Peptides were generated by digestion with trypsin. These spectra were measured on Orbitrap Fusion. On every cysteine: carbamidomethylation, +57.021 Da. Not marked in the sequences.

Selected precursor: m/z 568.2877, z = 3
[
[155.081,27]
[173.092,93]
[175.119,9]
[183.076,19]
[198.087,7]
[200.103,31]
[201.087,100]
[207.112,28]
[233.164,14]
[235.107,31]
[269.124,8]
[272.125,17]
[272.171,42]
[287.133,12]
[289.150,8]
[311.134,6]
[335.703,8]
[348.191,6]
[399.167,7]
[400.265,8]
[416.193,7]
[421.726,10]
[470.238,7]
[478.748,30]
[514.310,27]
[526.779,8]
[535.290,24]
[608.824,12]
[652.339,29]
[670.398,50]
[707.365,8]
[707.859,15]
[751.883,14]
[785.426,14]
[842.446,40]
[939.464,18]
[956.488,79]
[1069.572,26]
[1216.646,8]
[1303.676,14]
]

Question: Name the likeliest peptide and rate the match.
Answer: AEAQSFINGDGVNKPR (99%)

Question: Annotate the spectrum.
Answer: b2 at 201.087, a2 at 173.092, y9 at 956.488, y6 at 670.398, y2 at 272.171, y8 at 842.446, internal-SF at 235.107, internal-AQ at 200.103, y9++ at 478.748, y12++ at 652.339, internal-SF-CO at 207.112, y4 at 514.310, y10 at 1069.572, y10++ at 535.290, b2-H2O at 183.076, y9-NH3 at 939.464, b3 at 272.125, y13-NH3++ at 707.859, y14++ at 751.883, y12 at 1303.676, y7 at 785.426, y11++ at 608.824, internal-AQS at 287.133, y8++ at 421.726, y1 at 175.119, internal-AQS-H2O at 269.124, y13-H2O++ at 707.365, y10-NH3++ at 526.779, y3 at 400.265, y6++ at 335.703, y11 at 1216.646, y9-NH3++ at 470.238, internal-SFI at 348.191

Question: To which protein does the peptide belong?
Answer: Major capsid protein, HK97 family (SPO2261, Q5LR69, Ruegeria pomeroyi), residues 215 to 230.

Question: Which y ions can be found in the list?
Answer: y1, y2, y3, y4, y6, y7, y8, y9, y10, y11, y12 and y14.